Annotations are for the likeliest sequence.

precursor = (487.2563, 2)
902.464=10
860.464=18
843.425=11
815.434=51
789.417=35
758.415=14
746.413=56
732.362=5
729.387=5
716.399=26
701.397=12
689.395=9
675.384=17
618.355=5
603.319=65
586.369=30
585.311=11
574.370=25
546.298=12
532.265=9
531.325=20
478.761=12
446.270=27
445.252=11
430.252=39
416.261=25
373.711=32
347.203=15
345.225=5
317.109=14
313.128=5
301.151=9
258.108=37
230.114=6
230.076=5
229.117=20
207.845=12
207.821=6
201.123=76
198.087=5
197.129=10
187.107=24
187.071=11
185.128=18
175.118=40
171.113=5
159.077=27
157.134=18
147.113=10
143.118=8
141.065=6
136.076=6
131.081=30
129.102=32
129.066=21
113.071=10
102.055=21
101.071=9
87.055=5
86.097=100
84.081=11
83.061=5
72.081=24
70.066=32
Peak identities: y1 +R 175.12, y3 +AV 345.23, y4 +A 416.26, y6 +VA 586.37, y7 +D 701.40, y8 +G 758.42, y9 +G 815.43, y10 +S 902.46, b2 +AS 159.08, b2-18 141.07, b3-18 198.09, a2 131.08, internal GGD 230.08, internal SGGD 317.11, imm V 72.08
Ranked matches: {"ASGGDVAAAVR": "99%"}
Mods: none
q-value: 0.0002
Protein match: Siderophore-interacting protein (RAM_34115, A0A9R0UBX9)
Neutral mass: 972.498 Da
Stretches of unproven order: V6-A7, A9-V10
Probable co-eluting peptide: DLGDKVTAR (2+, m/z 487.77): b2 229.12, y3 347.20, y4 446.27, y5 574.37, y6 689.40, y7 746.41

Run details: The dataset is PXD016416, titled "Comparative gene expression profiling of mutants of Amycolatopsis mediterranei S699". The sample under study is from Amycolatopsis mediterranei S699. Sample conditions: material: cells. Cleavage enzyme: trypsin. Mass spectrometer used: Q Exactive.